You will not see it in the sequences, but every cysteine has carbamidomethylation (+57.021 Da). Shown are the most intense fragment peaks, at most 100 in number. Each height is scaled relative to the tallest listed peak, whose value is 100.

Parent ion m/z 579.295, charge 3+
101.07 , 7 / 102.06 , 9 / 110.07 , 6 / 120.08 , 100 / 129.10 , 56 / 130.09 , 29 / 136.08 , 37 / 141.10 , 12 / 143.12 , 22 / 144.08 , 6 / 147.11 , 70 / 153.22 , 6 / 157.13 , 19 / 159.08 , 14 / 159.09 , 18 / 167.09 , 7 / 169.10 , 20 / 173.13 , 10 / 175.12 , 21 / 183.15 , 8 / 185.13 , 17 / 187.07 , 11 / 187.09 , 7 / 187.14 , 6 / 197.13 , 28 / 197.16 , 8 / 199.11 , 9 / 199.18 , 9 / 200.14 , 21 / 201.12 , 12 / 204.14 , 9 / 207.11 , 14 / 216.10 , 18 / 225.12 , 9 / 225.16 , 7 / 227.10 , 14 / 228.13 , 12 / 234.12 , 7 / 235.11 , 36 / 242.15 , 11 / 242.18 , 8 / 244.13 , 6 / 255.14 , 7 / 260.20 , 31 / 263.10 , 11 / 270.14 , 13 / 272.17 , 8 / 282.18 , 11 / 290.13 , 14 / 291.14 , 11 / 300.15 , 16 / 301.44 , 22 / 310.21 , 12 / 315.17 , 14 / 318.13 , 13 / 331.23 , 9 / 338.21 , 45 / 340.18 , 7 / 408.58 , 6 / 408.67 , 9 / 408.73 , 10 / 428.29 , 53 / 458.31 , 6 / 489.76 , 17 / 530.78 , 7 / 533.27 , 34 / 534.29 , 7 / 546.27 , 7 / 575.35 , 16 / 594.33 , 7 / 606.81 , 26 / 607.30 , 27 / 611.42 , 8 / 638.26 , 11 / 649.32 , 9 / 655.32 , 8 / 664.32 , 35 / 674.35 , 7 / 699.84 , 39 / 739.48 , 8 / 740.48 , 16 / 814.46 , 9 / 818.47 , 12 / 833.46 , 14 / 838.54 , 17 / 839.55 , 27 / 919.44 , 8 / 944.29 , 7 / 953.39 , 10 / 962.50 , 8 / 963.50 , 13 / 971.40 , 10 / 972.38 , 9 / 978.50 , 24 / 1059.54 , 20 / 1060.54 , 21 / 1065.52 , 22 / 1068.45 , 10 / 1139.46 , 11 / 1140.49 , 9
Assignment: [Gln->pyro-Glu]-QLLADFSCDKFPAIK
P(correct): 0.99
Calculated monoisotopic mass: 1734.8651 Da; Matched intensity: 46%; Bonds covered: 12 of 14; Protein match: protein-glutamine gamma-glutamyltransferase (TGM3, F6YMM5); Location: 671-685; Taxon: Equus caballus; Neutral mass: 1734.863 Da
Explained peaks: imm(Q) 101.07, imm(F) 120.08, y1-H2O 129.10, y1-NH3 130.09, y1 147.11, a2 197.13, b2-H2O 207.11, b2 225.12, y2-H2O 242.18, y2 260.20, int. PAI 282.18, int. LAD 300.15, a3 310.21, y3 331.23, b3 338.21, y4 428.29, y8++ 489.76, y9++ 533.27, y5 575.35, y10++ 606.81, y10++ isotope 607.30, y11-H2O++ 655.32, y11++ 664.32, y12++ 699.84, y7 818.47, y8 978.50, y9 1065.52

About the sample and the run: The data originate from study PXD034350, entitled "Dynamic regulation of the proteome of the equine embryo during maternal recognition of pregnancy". Biological source: Equus caballus. Conditions of this sample: material: embryo (conceptus). The proteins were cleaved with trypsin. Instrument = Q Exactive HF; fragmentation = HCD.